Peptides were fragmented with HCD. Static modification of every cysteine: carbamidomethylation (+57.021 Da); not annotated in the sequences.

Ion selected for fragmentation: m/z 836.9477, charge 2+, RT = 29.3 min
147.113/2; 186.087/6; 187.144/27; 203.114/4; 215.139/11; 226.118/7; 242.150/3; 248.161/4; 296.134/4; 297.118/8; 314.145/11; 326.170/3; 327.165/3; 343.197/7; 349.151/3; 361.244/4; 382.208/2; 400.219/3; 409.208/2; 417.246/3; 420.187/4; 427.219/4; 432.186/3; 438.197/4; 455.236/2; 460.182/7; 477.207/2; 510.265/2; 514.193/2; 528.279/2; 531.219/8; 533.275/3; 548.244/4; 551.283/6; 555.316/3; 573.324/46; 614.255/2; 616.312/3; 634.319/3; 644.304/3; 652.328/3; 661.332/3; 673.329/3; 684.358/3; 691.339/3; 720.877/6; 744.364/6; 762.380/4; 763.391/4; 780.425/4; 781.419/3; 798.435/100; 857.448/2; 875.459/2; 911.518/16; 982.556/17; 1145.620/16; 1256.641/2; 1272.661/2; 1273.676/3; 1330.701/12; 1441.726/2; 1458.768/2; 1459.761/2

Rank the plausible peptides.
1. TIQGQYAIPQPDLTK [confident]

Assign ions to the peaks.
147.11 y1; 186.09 int. QG; 187.14 a2; 215.14 b2; 226.12 int. PQ; 242.15 int. IQ; 248.16 y2; 314.15 int. QGQ; 326.17 b3-NH3; 343.20 b3; 349.15 int. GQY; 361.24 y3; 382.21 b4-H2O; 400.22 b4; 420.19 int. GQYA; 427.22 int. PDLT; 438.20 int. PQPD; 477.21 int. QGQY; 510.27 b5-H2O; 528.28 b5; 551.28 int. PQPDL; 555.32 y5-H2O; 573.32 y5; 652.33 int. PQPDLT; 673.33 b6-H2O; 684.36 y6-NH3; 691.34 b6; 720.88 y13-H2O²⁺; 744.36 b7-H2O; 762.38 b7; 780.43 y7-H2O; 798.44 y7; 857.45 b8-H2O; 875.46 b8; 911.52 y8; 982.56 y9; 1145.62 y10; 1256.64 y11-NH3; 1273.68 y11; 1330.70 y12; 1441.73 y13-NH3; 1458.77 y13; 1459.76 y13+i

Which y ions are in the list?
y1, y2, y3, y5, y7, y8, y9, y10, y11, y12 and y13.

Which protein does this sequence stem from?
Poly(rC)-binding protein 2 (PCBP2, Q15366), residues 231 to 245.